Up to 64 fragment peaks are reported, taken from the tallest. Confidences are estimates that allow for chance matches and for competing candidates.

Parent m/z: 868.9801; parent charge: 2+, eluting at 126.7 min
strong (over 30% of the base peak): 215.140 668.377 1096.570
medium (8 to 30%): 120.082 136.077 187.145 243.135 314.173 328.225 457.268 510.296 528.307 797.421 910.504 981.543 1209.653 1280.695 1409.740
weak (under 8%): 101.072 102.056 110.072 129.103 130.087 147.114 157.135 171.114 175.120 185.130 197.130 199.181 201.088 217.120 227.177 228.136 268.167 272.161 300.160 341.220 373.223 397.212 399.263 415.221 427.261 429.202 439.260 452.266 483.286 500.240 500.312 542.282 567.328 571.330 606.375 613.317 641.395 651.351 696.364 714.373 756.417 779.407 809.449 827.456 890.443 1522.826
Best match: TLLEAIDAIEPPTRPT (confident)
Mods: none | Elemental formula: C77H129N19O26 | Monoisotopic mass: 1735.9356 Da | Mass error: +5.8 ppm | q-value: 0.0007 | Protein: Elongation factor 1-alpha 1 (TEF1, P0CY35) | Neutral mass: 1735.946 Da | Cleavage: one end was not made by the enzyme
Assigned peaks: 102.056 [y1-H2O]; 157.135 [internal-AI-CO]; 185.130 [internal-AI]; 187.145 [a2]; 197.130 [b2-H2O]; 199.181 [internal-LL-CO]; 201.088 [internal-EA]; 215.140 [b2]; 217.120 [y2]; 227.177 [internal-LL]; 243.135 [internal-LE]; 300.160 [internal-AID]; 314.173 [internal-LEA]; 328.225 [b3]; 373.223 [y3]; 429.202 [internal-EAID]; 439.260 [b4-H2O]; 452.266 [internal-PPTR]; 457.268 [b4]; 500.312 [a5]; 510.296 [b5-H2O]; 528.307 [b5]; 571.330 [y5]; 641.395 [b6]; 651.351 [y6-NH3]; 668.377 [y6]; 696.364 [y13-H2O 2+]; 756.417 [b7]; 779.407 [y7-H2O]; 797.421 [y7]; 809.449 [b15 2+]; 827.456 [b8]; 910.504 [y8]; 981.543 [y9]; 1096.570 [y10]; 1209.653 [y11]; 1280.695 [y12]; 1409.740 [y13]; 1522.826 [y14]

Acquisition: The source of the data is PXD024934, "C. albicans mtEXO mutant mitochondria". Source species: Candida albicans. Sample details: material: isolated mitochondria; extract: FASP trypsin digest. Protease used: trypsin. Measured on LTQ Orbitrap Elite (HCD).